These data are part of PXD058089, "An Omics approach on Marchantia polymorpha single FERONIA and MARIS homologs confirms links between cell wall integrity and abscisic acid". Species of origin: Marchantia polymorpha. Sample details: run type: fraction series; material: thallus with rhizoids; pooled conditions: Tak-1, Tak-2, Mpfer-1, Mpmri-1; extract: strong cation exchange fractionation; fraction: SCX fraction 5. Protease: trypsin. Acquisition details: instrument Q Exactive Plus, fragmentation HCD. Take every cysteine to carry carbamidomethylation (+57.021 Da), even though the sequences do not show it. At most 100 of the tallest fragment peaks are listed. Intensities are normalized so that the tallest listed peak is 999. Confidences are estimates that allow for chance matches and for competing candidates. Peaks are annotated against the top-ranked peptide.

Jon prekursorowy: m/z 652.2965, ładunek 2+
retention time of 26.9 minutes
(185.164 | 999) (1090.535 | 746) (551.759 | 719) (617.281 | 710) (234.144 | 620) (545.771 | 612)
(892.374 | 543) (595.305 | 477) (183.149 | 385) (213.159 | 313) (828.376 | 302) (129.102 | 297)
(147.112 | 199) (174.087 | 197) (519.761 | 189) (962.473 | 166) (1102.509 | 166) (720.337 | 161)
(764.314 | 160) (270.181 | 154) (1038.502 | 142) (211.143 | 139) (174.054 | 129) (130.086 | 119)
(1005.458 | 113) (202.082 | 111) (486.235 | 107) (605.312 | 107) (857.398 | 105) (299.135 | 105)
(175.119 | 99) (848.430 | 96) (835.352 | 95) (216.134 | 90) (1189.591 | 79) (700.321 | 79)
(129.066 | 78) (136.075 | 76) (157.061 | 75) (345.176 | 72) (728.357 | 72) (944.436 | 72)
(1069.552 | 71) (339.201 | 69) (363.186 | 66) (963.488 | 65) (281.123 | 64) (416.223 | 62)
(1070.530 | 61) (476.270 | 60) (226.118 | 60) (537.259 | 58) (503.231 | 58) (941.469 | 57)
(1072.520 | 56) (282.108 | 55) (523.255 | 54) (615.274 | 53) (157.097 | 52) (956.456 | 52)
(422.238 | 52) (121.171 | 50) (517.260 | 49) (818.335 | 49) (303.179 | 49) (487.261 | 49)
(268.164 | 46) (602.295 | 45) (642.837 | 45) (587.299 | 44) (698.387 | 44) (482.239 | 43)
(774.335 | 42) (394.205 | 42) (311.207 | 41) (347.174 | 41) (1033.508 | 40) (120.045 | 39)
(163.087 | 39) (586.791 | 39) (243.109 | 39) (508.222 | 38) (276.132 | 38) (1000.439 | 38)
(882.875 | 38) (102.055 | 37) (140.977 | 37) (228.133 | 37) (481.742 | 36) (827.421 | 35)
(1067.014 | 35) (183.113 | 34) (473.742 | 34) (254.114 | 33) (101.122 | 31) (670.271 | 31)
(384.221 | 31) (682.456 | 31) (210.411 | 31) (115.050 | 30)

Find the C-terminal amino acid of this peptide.
R, arginine.

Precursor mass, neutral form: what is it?
Using (m/z − 1.00728) × 2, the mass is 1302.578 Da.

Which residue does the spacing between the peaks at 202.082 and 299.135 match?
The gap is 97.053, which matches proline (P), residue mass 97.053.

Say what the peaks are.
551.759: y10^2+, 617.281: y5, 892.374: y8, 828.376: y8-CH4SO, 174.087: a2, 519.761: y10-CH4SO^2+, 1102.509: y10, 764.314: y6, 1005.458: y9, 202.082: b2, 486.235: int PIGAM(ox), 299.135: b3, 175.119: y1, 835.352: y7, 700.321: y6-CH4SO, 339.201: int PIGA, 281.123: b3-H2O, 503.231: y9^2+, 282.108: b3-NH3, 523.255: b6-NH3, 303.179: y2, 268.164: int PIG, 394.205: b4-H2O

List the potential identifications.
- NSPIGAM(ox)PGCQR (very strong)
Looks chimeric with: IVGANKDELESK/2 at m/z 651.85, with 147.112: y1, 213.159: b2, 234.144: y2, 270.181: b3, 363.186: y3, 476.270: y4, 605.312: y5, 720.337: y6, 827.421: b8, 848.430: y7, 962.473: y8, 1033.508: y9, 1069.552: b10, 1090.535: y10